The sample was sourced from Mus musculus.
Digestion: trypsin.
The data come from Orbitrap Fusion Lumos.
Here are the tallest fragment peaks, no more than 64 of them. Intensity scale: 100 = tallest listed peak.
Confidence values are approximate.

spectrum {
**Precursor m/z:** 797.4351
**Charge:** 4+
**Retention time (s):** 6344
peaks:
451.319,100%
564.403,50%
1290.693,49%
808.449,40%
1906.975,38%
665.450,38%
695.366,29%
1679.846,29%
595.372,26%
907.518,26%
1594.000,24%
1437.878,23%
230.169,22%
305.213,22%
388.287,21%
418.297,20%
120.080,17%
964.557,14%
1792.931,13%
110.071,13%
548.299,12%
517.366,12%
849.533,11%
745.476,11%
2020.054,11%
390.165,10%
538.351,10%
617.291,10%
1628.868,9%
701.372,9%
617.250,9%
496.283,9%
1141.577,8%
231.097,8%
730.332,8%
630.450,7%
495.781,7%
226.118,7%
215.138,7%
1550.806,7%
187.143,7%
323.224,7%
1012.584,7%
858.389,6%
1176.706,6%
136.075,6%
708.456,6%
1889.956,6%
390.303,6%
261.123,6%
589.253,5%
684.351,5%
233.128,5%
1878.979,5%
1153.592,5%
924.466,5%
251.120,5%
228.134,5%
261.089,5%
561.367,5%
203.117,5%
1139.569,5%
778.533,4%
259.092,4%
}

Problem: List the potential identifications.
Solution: FMNSHLQK(tmtpro)PYEINLMEELTLK(tmtpro) - 99%

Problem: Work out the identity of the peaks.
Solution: y1 451.319, y2 564.403, b8 1290.693, b13 1906.975, y3 665.450, b11 1679.846, whole tag 305.213, F immonium 120.080, b12 1792.931, H immonium 110.071, b14 2020.054, int. PYE 390.165, int. PYEIN 617.291, b5 617.250, int. EE-CO 231.097, b6 730.332, int. LT 215.138, b10 1550.806, int. LT-CO 187.143, b7 858.389, Y immonium 136.075, b13-NH3 1889.956, int. PY 261.123, a5 589.253, int. PY-CO 233.128, a13 1878.979, a2 251.120, int. IN 228.134, int. ME 261.089, int. QK(tmtpro) 561.367, y4 778.533, int. EE 259.092